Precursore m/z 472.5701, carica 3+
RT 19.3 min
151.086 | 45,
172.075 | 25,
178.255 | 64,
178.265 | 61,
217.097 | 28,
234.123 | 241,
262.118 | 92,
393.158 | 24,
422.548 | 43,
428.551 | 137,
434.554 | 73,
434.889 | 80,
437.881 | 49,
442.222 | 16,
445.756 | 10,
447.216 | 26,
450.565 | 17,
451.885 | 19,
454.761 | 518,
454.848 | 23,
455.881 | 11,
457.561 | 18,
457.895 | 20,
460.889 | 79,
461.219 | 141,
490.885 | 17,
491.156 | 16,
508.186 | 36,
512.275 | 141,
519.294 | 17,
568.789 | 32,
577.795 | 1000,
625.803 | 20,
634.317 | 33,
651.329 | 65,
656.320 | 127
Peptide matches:
  NFMDPSKRHQR (prob. 90%)
Modifications: none
Molecular formula: C59H94N22O17S
Calculated mass: 1414.6888 Da
Precursor mass error: -0.2 ppm
Intensity explained: 69%
Backbone bonds with an ion: 4 of 10
Taxon: Homo sapiens
Measured neutral mass: 1414.688 Da
Interpreted peaks:
| m/z | ion |
|---|---|
| 234.123 | a2 |
| 262.118 | b2 |
| 393.158 | b3 |
| 434.554 | y10 3+ |
| 434.889 | y10 3+ isotope |
| 445.756 | y7-H2O 2+ |
| 454.761 | y7 2+ |
| 491.156 | b4-NH3 |
| 508.186 | b4 |
| 512.275 | y8 2+ |
| 568.789 | y9-H2O 2+ |
| 577.795 | y9 2+ |
| 651.329 | y10 2+ |

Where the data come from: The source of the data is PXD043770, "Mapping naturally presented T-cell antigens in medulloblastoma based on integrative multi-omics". Organism: Homo sapiens. Recorded for this sample: material: brain tumor tissue; clinical group: medulloblastoma; extract: HLA class I immunoprecipitation (W6/32). No protease step here; the peptides were measured undigested. MS2 spectra: CID, acquired on Orbitrap Fusion Lumos.